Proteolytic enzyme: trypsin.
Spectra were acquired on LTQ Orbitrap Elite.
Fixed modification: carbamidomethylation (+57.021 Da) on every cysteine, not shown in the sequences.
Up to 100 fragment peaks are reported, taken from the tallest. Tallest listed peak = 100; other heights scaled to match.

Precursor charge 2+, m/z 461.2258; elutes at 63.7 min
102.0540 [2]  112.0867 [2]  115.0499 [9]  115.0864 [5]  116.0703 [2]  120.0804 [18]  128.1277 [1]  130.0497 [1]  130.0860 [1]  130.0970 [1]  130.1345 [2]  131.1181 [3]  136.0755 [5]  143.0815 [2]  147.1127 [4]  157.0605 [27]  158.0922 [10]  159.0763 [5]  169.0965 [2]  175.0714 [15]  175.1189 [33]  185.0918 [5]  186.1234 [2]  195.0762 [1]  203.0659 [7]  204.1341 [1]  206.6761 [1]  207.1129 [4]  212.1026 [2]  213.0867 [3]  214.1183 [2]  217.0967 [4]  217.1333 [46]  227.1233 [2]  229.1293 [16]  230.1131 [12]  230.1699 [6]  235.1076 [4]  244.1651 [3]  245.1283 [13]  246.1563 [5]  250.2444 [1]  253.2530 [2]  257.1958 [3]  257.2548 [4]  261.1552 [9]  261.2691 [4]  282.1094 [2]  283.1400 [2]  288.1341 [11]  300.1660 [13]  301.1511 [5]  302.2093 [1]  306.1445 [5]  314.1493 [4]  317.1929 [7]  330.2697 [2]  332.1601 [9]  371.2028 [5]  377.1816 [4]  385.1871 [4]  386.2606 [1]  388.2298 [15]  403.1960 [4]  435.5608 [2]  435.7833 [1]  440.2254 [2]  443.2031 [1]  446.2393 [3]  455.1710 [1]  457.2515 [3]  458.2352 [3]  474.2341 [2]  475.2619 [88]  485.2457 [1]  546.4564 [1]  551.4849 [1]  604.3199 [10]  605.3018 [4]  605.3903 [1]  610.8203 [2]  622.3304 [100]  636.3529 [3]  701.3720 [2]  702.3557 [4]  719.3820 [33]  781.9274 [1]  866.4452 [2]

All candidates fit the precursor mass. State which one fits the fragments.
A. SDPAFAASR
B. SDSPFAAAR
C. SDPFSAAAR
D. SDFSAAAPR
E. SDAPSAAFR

C, that is, SDPFSAAAR. Looking at matched b and y ions, we get 4 for A, 6 for B, 8 for C, 3 for D and 3 for E.

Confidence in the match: near certain
Ions assigned: 622.3304 is y6+ | 475.2619 is y5+ | 217.1333 is int. PF-CO | 719.3820 is y7+ | 175.1189 is y1+ | 120.0804 is F immonium | 229.1293 is y2-NH3+ | 175.0714 is a2+ | 388.2298 is y4+ | 245.1283 is int. PF | 300.1660 is y3-NH3+ | 230.1131 is int. SAA | 288.1341 is int. FSA-H2O | 158.0922 is y1-NH3+ | 604.3199 is y6-H2O+ | 332.1601 is int. PFS | 203.0659 is b2+ | 317.1929 is y3+ | 185.0918 is int. DP-CO | 159.0763 is int. SA | 306.1445 is int. FSA | 301.1511 is int. SAAA | 115.0864 is int. AA-CO | 371.2028 is y4-NH3+ | 246.1563 is y2+ | 403.1960 is int. PFSA | 377.1816 is int. FSAA | 605.3018 is y6-NH3+ | 702.3557 is y7-NH3+ | 217.0967 is int. FS-H2O | 314.1493 is int. PFS-H2O | 207.1129 is int. FS-CO | 235.1076 is int. FS | 457.2515 is y5-H2O+ | 458.2352 is y5-NH3+ | 213.0867 is int. DP | 701.3720 is y7-H2O+ | 143.0815 is int. AA | 112.0867 is R-NH3 immonium | 474.2341 is int. PFSAA | 282.1094 is b3-H2O+ | 212.1026 is int. SAA-H2O | 214.1183 is int. AAA